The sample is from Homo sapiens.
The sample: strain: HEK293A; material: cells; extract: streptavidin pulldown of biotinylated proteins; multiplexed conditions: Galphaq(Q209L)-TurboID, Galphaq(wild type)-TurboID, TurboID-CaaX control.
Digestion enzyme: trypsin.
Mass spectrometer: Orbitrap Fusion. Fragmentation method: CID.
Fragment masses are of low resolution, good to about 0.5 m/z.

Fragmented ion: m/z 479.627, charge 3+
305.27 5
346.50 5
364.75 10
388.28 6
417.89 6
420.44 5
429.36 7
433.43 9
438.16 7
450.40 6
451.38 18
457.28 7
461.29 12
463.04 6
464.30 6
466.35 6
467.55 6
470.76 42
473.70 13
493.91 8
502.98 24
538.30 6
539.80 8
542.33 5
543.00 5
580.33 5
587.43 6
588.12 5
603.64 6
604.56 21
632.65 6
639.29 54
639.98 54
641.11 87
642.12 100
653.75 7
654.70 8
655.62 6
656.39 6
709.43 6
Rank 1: (+304.21)-GPLREEK(+304.21) [favoured]; alternatively (+304.21)-PGLREEK(+304.21) [outside chance]
Identified fragments (top candidate): 451.38 = y1; 580.33 = y2; 709.43 = y3; 433.43 = y4^2; 538.30 = y6^2; 364.75 = b4^2; 429.36 = b5^2; 493.91 = b6^2; 473.70 = precursor-18^3